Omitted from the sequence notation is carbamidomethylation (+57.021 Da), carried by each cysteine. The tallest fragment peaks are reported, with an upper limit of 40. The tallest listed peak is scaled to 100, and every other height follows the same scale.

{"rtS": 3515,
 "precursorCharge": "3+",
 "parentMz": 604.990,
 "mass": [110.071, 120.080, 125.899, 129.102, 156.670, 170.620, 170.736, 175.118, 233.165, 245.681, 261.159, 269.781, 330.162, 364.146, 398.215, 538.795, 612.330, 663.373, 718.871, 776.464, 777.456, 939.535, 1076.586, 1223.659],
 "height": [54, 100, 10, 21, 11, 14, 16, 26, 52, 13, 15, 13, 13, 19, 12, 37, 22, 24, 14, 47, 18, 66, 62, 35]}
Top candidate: IFTDIFHYLEVLFR - 99%
PTMs: none
Theoretical neutral mass: 1811.9610 Da
Matched intensity: 82%
Protein match: 5'-3' exoribonuclease 1 (XRN1, Q8IZH2)
Position in protein: 60-73
Order taken from the database: I1-F2, T3-I5, E10-F13
Peak labels: 175.12 (y1); 663.37 (y5); 776.46 (y6); 939.54 (y7); 1076.59 (y8); 538.80 (y8 2+); 1223.66 (y9); 612.33 (y9 2+); 261.16 (b2); 233.17 (a2); 330.16 (TDI internal); 364.15 (FTD internal); 398.22 (IFH internal); 110.07 (Imm-H); 120.08 (Imm-F)

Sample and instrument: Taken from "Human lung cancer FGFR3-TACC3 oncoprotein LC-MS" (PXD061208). The sample was sourced from Homo sapiens. Conditions of this sample: strain: A549; material: cell lysate immunoprecipitate; genotype: FGFR3 overexpression; extract: anti-FLAG immunoprecipitation. Enzyme: trypsin. Acquired on Orbitrap Exploris 480 with HCD.